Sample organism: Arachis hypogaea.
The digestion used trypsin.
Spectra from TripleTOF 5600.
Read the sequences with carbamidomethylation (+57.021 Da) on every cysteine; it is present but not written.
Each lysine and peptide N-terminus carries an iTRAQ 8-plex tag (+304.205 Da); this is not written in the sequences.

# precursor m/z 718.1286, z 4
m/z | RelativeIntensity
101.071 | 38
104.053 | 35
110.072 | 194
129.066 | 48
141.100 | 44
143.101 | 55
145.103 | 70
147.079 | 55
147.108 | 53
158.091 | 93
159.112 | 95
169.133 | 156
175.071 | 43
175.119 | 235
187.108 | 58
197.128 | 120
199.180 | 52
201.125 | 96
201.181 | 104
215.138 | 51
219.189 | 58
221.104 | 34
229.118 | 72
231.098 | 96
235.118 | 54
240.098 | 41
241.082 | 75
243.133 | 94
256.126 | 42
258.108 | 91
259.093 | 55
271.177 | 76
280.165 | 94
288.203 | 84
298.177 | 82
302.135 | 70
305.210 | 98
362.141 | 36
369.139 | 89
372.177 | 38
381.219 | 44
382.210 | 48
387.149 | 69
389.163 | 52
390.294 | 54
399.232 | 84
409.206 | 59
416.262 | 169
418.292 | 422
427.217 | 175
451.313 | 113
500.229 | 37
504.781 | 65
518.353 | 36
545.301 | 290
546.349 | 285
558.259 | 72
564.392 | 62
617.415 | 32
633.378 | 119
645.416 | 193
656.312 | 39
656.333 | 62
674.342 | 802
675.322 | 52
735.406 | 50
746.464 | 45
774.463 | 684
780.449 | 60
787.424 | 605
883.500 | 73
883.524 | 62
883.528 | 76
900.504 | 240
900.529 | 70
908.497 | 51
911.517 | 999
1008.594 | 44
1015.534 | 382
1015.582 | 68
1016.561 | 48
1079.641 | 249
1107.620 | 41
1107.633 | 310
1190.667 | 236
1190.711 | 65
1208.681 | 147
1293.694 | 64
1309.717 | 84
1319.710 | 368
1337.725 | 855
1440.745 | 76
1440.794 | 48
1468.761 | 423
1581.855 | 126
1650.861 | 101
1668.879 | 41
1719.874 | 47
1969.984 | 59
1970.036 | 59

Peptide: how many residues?
Residues: 22.

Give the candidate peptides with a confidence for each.
IQVEHPVTEMISSVDLIEEQIR
Confidence: 0.99
Competing matches: none close

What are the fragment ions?
b5+ = 911.517, b9+ = 1337.725, y5+ = 674.342, b4+ = 774.463, y6+ = 787.424, b10+ = 1468.761, b1+ = 418.292, y8+ = 1015.534, b9-H2O+ = 1319.710, b7+ = 1107.633, y4+ = 545.301, b2+ = 546.349, a7+ = 1079.641, y7+ = 900.504, b8-H2O+ = 1190.667, y1+ = 175.119, imm(H) = 110.072, b3+ = 645.416, internal PVTE = 427.217, y3+ = 416.262, internal PV-CO = 169.133, b8+ = 1208.681, b11+ = 1581.855, internal PV = 197.128, b12-H2O+ = 1650.861, whole tag = 305.210, internal TE = 231.098, internal SV-CO = 159.112, internal IE = 243.133, y1-NH3+ = 158.091, internal EQ = 258.108, internal EEQ-H2O = 369.139, y2+ = 288.203, y3-NH3+ = 399.232, y2-NH3+ = 271.177, internal VE = 229.118, internal PVTEM = 558.259, internal EEQ = 387.149, b6++ = 504.781, a5+ = 883.524, y5-H2O+ = 656.333, b15+ = 1970.036, internal SV = 187.108, internal HP = 235.118, a1+ = 390.294, internal SSVD = 389.163, internal IE-CO = 215.138, a4+ = 746.464, internal SS = 175.071, b12+ = 1668.879, imm(Q) = 101.071, internal IEEQ = 500.229, a2+ = 518.353, imm(M) = 104.053, a3+ = 617.415

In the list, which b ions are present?
b1, b2, b3, b4, b5, b6, b7, b8, b9, b10, b11, b12 and b15.

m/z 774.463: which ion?
m/z: 774.463 | Ion: b4+ | Description: the first 4 residues (IQVE), charge 1+

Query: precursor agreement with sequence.
The error is -12.4 ppm, given a calculated m/z of 718.1375.

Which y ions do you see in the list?
y1, y2, y3, y4, y5, y6, y7 and y8.